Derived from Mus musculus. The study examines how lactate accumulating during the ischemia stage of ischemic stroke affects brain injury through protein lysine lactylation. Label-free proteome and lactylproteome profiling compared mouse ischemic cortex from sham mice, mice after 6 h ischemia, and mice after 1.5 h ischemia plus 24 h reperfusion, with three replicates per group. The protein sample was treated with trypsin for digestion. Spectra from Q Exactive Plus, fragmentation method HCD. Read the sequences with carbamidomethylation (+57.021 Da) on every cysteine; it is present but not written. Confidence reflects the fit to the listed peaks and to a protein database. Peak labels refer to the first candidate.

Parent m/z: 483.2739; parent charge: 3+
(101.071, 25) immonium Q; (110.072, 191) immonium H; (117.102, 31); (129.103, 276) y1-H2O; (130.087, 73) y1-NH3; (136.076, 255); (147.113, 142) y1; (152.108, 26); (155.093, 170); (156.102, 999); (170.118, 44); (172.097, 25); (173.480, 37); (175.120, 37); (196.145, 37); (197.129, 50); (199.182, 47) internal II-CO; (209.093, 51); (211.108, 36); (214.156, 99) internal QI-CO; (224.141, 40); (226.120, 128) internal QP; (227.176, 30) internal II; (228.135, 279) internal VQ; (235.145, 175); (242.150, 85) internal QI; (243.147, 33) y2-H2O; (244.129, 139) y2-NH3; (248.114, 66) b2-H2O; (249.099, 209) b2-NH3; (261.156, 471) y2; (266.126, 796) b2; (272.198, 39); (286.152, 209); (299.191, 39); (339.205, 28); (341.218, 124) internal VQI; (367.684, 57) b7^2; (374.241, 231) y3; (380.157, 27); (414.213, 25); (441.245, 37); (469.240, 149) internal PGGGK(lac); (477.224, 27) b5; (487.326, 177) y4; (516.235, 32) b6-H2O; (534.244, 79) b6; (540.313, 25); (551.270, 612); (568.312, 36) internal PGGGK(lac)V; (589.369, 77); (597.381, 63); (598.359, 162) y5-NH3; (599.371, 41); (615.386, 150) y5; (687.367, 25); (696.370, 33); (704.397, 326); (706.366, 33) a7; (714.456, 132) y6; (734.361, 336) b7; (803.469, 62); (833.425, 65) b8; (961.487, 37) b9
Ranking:
- HQPGGGK(lac)VQIINK | fairly confident, 90%
Modifications: lactylation on K7
Theoretical neutral mass: 1446.7943 Da
Error: +3.8 ppm
Backbone bonds with an ion: 9 of 12
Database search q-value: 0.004
From protein: Microtubule-associated protein tau (Mapt, P10637)
Position in protein: 560-572
Observed mass: 1446.800 Da